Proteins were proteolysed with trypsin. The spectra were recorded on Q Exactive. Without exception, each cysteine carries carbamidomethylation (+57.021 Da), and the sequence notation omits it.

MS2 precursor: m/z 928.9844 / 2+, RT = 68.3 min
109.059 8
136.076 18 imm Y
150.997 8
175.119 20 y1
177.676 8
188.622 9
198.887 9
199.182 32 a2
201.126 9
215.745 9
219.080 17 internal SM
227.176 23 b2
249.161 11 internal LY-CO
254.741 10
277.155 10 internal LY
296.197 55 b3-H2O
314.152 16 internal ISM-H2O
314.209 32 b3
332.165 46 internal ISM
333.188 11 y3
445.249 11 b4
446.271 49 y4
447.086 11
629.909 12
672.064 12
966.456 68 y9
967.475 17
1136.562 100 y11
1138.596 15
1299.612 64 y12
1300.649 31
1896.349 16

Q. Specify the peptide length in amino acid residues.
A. 17 amino acid residues.

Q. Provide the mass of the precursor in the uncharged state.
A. With 1.00728 as the proton mass, (m/z − 1.00728) × 2 = 1855.954 Da.

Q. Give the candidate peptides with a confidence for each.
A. IISMLYGLGSNFDIASR - 99%

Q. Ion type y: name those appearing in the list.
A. y1, y3, y4, y9, y11 and y12.

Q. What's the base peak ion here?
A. Assignment for m/z 1136.562: y11, i.e. the last 11 residues (GLGSNFDIASR), charge 1+.

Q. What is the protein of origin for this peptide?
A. ornithine decarboxylase (TPE_1508, S6A023, Treponema pedis), residues 62 to 78.

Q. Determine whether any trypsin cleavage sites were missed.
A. Count: 0.